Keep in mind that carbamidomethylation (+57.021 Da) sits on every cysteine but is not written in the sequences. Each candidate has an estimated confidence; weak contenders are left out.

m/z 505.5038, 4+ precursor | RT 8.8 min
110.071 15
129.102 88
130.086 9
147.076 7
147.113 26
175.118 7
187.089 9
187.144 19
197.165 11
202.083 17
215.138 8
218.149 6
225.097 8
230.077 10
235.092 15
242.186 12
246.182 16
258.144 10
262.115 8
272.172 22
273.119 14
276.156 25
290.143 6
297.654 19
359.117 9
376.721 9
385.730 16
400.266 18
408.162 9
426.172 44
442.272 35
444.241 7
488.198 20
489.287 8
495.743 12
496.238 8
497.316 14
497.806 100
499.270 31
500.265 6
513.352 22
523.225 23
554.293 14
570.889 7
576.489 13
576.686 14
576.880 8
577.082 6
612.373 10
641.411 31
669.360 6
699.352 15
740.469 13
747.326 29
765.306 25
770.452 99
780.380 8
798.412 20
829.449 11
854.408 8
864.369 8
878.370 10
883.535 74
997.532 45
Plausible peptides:
  SHSNPVSNAQPAGAEKPEAK [99%]
Chemical formula: C84H135N27O31; Monoisotopic mass: 2017.9817 Da; Error: +2.2 ppm; Protein: Bifunctional glutamate/proline--tRNA ligase (Eprs1, Q8CGC7); Location: 883-902; Species: Mus musculus; Neutral mass: 2017.986 Da; Cleavage: one end was not made by the enzyme; Order not shown by the fragments: S1-H2, S3-N4, S7-Q10, P11-A12, A14-K16, P17-E18
Marked peaks: Imm-H 110.071, y1-H2O 129.102, y1-NH3 130.086, y1 147.113, y2 218.149, b2 225.097, y7³⁺ 258.144, b5²⁺ 262.115, SNA internal 273.119, b4-H2O 408.162, b4 426.172, y4 444.241, y10²⁺ 499.270, b5 523.225, y11-H2O²⁺ 554.293, y14²⁺ 699.352, y8 829.449, y10 997.532

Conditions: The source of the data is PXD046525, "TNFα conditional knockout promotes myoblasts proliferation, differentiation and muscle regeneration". This one is from Mus musculus. Sample conditions: material: primary myoblasts; genotype: floxed control (Tnf flox); time: 2 days differentiation; extract: cytoplasmic protein fraction. Protease used: trypsin. Precursors were fragmented using HCD; instrument: Orbitrap Exploris 480.